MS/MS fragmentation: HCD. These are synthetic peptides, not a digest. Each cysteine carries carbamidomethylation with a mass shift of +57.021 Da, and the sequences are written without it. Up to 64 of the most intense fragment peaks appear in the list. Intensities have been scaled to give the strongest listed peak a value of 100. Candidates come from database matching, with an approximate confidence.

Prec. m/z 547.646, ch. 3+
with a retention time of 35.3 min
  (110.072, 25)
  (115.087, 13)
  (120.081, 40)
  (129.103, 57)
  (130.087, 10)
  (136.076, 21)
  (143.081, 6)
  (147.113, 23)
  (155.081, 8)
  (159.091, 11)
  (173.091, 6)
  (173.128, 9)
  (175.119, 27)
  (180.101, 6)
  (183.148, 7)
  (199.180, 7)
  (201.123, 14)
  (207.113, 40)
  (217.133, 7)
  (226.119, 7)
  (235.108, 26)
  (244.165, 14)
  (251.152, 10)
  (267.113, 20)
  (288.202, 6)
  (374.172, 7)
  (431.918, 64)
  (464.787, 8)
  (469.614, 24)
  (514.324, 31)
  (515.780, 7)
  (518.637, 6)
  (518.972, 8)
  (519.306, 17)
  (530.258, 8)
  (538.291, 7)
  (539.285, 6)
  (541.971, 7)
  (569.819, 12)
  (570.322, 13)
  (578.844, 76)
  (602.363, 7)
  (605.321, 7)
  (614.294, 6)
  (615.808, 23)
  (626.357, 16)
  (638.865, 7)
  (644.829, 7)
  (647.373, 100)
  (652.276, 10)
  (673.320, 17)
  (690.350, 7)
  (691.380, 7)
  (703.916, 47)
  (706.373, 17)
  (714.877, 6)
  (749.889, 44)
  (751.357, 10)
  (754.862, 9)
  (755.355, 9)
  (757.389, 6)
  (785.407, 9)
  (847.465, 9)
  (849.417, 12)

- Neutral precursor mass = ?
  First m/z − 1.00728, then × 3: 1639.916 Da.

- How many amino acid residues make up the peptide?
  14 residues in total.

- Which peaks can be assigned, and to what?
  175.119: y1 +R
288.202: y2 +I
464.787: y8^2
514.324: y9^2 +V
578.844: y10^2 +E
647.373: y11^2 +H
431.918: y11^3
703.916: y12^2 +L
469.614: y12^3
518.637: y13^3 +F
235.108: b2 +SF
614.294: b5 +LHE
638.865: y11-17^2
207.113: a2
541.971: precursor-17^3
173.128: internal VT-28
201.123: internal VT
251.152: internal LH
110.072: imm(H)
120.081: imm(F)
518.972: y13^3 iso1

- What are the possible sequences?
  SFLHEVTVGNRLIR (0.99)